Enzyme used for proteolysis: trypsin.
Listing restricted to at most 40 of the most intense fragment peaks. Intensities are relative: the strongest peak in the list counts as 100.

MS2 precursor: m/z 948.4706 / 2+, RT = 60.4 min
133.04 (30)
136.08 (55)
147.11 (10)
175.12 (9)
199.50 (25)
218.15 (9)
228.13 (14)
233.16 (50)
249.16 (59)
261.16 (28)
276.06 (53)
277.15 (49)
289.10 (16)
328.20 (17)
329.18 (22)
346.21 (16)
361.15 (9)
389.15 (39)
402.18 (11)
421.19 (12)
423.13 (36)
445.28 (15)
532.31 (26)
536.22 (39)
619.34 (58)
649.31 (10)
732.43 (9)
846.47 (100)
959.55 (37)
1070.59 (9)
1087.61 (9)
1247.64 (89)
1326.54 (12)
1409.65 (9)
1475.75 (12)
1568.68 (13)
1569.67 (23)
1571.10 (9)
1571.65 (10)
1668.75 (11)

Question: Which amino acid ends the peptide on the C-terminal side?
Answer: Lysine [K].

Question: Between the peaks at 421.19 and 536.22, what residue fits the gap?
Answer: A difference of 115.03 is observed; it matches aspartate (D), residue mass 115.03.

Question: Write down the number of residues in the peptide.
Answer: 16 residues in total.

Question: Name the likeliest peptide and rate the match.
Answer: LFC[Carbamidomethyl]DIC[Carbamidomethyl]QINLSSVQAK - 99%

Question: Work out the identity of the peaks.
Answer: y1 at 147.11, y2 at 218.15, y3 at 346.21, y4 at 445.28, y5 at 532.31, y6 at 619.34, y7 at 732.43, y8 at 846.47, y9 at 959.55, y10 at 1087.61, y11 at 1247.64, y13 at 1475.75, b2 at 261.16, b3 at 421.19, b4 at 536.22, b5 at 649.31, y3-H2O at 328.20, y3-NH3 at 329.18, y10-NH3 at 1070.59, a2 at 233.16, int(IN) at 228.13, int(C[Carbamidomethyl]D) at 276.06, int(C[Carbamidomethyl]Q) at 289.10, int(C[Carbamidomethyl]DI) at 389.15, int(IC[Carbamidomethyl]Q) at 402.18, int(FC[Carbamidomethyl]D) at 423.13, imm C(cam) at 133.04

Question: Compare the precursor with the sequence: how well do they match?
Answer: m/z calculated: 948.4713. Resulting error: -0.8 ppm.

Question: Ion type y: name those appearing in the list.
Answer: y1, y2, y3, y4, y5, y6, y7, y8, y9, y10, y11 and y13.